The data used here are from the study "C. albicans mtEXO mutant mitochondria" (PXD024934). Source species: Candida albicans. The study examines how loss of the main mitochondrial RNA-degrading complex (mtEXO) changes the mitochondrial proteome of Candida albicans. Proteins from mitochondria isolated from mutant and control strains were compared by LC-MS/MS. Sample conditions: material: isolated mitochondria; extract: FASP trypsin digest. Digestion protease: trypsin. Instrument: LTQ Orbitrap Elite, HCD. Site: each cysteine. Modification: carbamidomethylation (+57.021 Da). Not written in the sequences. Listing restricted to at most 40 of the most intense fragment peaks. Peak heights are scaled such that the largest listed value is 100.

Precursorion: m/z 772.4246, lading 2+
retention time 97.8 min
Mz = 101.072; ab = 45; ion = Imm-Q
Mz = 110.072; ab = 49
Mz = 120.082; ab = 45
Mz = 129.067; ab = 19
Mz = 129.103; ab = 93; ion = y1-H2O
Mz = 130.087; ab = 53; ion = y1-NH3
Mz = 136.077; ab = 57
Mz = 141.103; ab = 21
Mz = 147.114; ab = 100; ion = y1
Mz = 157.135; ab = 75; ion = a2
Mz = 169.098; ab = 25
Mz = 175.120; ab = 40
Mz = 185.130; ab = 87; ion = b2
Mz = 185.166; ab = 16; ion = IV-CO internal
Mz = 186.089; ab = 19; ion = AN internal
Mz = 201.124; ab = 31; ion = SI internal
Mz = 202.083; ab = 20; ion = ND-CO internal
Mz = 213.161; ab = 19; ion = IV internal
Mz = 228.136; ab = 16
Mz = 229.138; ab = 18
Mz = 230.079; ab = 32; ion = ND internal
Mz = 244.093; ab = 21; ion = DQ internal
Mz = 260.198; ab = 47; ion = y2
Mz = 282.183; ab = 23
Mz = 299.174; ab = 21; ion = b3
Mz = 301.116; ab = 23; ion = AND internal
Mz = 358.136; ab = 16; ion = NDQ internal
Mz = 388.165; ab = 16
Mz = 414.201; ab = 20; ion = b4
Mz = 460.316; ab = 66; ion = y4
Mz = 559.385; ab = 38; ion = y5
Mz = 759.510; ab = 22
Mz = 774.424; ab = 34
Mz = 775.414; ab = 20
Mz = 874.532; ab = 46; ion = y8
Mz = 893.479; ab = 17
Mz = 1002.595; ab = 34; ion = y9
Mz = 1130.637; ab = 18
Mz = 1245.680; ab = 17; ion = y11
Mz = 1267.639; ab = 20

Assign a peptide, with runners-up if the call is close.
IANDQQDSIVSLIK (secure)

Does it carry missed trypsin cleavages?
Zero.

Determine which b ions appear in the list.
b2, b3 and b4.